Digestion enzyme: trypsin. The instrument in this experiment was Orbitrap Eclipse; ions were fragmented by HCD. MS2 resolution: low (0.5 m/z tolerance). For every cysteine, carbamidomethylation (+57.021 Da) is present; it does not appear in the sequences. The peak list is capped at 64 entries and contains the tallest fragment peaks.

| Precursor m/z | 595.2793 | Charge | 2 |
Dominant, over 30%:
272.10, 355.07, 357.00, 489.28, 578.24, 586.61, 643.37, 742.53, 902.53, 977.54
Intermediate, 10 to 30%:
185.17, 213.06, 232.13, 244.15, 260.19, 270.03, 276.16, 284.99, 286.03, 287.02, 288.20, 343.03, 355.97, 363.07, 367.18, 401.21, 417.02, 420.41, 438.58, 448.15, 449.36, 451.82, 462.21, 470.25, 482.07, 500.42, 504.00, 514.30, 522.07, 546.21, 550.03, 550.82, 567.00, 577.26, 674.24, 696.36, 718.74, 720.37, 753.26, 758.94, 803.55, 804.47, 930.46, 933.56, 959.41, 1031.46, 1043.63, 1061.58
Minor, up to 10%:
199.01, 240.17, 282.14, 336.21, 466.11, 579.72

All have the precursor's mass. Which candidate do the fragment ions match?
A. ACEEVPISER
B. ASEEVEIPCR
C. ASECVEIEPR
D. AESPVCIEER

Chosen: C (ASECVEIEPR). Tally of matched b and y ions: 2 for A, 6 for B, 10 for C and 4 for D.

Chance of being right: 99%
Ions assigned:
272.10,y2
401.21,y3
514.30,y4
643.37,y5
742.53,y6
902.53,y7
451.82,y7^2+
1031.46,y8
448.15,b4
270.03,b3-H2O
260.19,a3
586.61,prec-H2O^2+